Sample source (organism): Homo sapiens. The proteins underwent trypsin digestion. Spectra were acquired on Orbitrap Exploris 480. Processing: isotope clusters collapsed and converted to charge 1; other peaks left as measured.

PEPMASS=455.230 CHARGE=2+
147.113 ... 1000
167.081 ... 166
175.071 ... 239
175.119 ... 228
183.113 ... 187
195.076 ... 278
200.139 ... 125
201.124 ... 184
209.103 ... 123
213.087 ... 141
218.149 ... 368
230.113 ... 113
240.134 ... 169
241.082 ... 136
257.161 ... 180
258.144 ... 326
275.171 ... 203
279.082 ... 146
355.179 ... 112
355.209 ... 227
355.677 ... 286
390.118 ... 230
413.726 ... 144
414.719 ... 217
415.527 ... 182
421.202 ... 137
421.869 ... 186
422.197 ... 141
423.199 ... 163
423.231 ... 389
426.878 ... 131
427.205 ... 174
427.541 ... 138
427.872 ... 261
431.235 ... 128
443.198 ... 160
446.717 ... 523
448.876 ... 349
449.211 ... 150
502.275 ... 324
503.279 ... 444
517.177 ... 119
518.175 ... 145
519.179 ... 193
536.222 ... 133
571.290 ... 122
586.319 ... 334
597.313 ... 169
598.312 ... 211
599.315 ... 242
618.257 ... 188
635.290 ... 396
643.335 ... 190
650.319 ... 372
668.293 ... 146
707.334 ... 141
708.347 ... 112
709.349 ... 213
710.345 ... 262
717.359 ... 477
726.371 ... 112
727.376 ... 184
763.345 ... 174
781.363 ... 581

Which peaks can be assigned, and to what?
147.113,y1
275.171,y2
503.279,y4
650.319,y5
781.363,y6
536.222,b4
635.290,b5
763.345,b6
257.161,y2-H2O
258.144,y2-NH3
586.319,y5-CH4SO
717.359,y6-CH4SO
571.290,b5-CH4SO
618.257,b5-NH3
423.231,p-CH4SO++
446.717,p-NH3++

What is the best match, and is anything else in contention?
KMM[+15.9949]EVQK
Confidence in the match: 99%

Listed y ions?
y1, y2, y4, y5 and y6.

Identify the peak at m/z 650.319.
The ion observed at m/z 650.319 is y5. It represents the last 5 residues (MEVQK), charge 1+.

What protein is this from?
Serine-protein kinase ATM (ATM, Q13315), residues 2804 to 2810.

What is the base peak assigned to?
The peak at m/z 147.113 belongs to y1, i.e. the last residue (K), charge 1+.